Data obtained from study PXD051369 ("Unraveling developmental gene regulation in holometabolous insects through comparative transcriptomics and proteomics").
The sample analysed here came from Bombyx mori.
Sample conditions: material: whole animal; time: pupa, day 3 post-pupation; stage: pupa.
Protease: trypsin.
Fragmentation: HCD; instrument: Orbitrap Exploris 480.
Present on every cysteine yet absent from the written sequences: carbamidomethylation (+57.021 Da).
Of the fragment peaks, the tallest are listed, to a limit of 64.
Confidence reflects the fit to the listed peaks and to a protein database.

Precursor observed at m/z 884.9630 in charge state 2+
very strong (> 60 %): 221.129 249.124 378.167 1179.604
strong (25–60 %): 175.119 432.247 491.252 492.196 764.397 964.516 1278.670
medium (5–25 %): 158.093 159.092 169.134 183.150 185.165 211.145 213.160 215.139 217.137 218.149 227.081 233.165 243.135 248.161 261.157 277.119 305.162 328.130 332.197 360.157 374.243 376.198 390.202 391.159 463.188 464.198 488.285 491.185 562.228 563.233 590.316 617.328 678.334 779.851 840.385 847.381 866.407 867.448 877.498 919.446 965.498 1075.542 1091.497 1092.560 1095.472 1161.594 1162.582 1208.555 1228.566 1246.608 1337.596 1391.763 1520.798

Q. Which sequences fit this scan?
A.
#1 TFELVSQSIFENLNK (prob. 99%)

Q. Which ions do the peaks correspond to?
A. 378.167 -> b3, 221.129 -> a2, 1179.604 -> y10, 249.124 -> b2, 764.397 -> y6, 1278.670 -> y11, 964.516 -> y8, 491.252 -> b4, 261.157 -> y2, 488.285 -> y4, 243.135 -> int. EL, 277.119 -> int. FE, 617.328 -> y5, 215.139 -> int. EL-CO, 1162.582 -> y10-NH3, 1391.763 -> y12, 1161.594 -> y10-H2O, 213.160 -> int. LV, 1092.560 -> y9, 185.165 -> int. LV-CO, 374.243 -> y3, 390.202 -> int. FEL, 1520.798 -> y13, 590.316 -> b5, 1075.542 -> y9-NH3, 360.157 -> b3-H2O

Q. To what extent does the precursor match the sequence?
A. Against the calculated m/z of 884.9594, the error is +4.0 ppm.